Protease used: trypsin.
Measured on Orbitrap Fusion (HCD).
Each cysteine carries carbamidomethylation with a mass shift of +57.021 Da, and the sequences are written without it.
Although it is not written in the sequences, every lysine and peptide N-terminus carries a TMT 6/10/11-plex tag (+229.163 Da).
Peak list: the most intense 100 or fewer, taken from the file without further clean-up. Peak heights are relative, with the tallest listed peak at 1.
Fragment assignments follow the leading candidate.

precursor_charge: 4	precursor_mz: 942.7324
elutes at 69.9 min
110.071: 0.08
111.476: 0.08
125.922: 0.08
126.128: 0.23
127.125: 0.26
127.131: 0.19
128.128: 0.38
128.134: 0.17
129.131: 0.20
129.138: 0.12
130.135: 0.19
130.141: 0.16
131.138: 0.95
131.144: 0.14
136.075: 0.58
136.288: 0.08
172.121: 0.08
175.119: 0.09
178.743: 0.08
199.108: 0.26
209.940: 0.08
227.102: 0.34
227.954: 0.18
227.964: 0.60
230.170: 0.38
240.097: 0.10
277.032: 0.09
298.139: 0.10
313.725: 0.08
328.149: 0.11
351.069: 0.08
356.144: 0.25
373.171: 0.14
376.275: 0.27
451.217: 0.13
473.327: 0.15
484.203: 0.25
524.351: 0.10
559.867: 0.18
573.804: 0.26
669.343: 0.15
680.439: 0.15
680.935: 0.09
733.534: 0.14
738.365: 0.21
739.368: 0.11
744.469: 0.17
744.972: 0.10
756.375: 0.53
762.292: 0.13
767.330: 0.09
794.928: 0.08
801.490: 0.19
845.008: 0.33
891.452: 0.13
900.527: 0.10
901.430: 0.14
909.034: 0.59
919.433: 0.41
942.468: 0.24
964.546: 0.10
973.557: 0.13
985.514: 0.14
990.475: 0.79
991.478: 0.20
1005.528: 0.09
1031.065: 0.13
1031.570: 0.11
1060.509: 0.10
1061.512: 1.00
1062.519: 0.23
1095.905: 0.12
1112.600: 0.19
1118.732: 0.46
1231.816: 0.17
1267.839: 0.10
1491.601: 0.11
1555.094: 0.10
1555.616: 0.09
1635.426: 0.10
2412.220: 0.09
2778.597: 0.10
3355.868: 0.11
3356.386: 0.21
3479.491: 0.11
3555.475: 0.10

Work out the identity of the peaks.
376.28,y1+
733.53,y2+
524.35,y5++
1118.73,y6+
559.87,y6++
1231.82,y7+
680.44,y8++
744.47,y9++
801.49,y10++
845.01,y11++
909.03,y13++
973.56,y14++
1031.07,y15++
1112.60,y16++
669.34,b3+
756.38,b4+
919.43,b5+
990.48,b6+
1061.51,b7+
900.53,y13-NH3++
964.55,y14-H2O++
738.37,b4-H2O+
901.43,b5-H2O+
199.11,int(PE-CO)
227.10,int(PE)
298.14,int(APE)
356.14,int(PEE)
484.20,int(PEEQ)
762.29,int(PEEQYD)
136.08,immonium Y
230.17,cleaved tag
126.13,reporter ion
127.13,reporter ion
127.13,reporter ion
128.13,reporter ion
128.13,reporter ion
129.13,reporter ion
129.14,reporter ion
130.14,reporter ion
130.14,reporter ion
131.14,reporter ion
131.14,reporter ion
680.94,y8++ M+1
739.37,b4-H2O+ M+1
744.97,y9++ M+1
991.48,b6+ M+1
1031.57,y15++ M+1
1062.52,b7+ M+1

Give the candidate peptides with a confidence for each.
EFYSYAAPEEQYDEGASNQQIANSLKK
Estimated confidence: 0.99

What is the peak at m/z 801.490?
m/z 801.490 is y10++: the last 10 residues (NQQIANSLKK), charge 2+.

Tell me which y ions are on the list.
y1, y2, y5, y6, y7, y8, y9, y10, y11, y13, y14, y15 and y16.

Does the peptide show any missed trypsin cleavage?
Missed cleavage count: 1; located after K26.